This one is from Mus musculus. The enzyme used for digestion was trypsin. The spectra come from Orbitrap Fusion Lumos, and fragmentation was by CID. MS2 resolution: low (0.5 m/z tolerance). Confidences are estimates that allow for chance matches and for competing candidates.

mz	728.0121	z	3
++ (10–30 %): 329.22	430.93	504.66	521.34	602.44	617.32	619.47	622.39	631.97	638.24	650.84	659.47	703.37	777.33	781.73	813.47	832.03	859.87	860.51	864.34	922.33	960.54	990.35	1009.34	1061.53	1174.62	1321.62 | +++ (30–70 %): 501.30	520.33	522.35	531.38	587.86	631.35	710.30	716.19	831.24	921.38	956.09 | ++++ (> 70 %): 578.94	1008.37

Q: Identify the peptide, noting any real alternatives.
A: [TMT6plex]-DGVTGPGFTLSGSC[Carbamidomethyl]C[Carbamidomethyl]QGPR
ID confidence: confident

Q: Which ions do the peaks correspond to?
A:
y3: 329.22
b3: 501.30
y9++: 504.66
b9-H2O++: 522.35
b9++: 531.38
b10-H2O++: 578.94
b10++: 587.86
b4: 602.44
y5: 617.32
b11-H2O++: 622.39
b11++: 631.35
b12-H2O++: 650.84
b5: 659.47
b13++: 703.37
y6: 777.33
b7: 813.47
y7: 864.34
y8: 921.38
y8 isotope: 922.33
b17++: 956.09
b8: 960.54
y9-H2O: 990.35
y9: 1008.37
y9 isotope: 1009.34
b9: 1061.53
b10: 1174.62

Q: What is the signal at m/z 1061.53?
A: The ion at m/z 1061.53 is b9, corresponding to the first 9 residues (DGVTGPGFT), charge 1+.

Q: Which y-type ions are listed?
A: y3, y5, y6, y7, y8 and y9.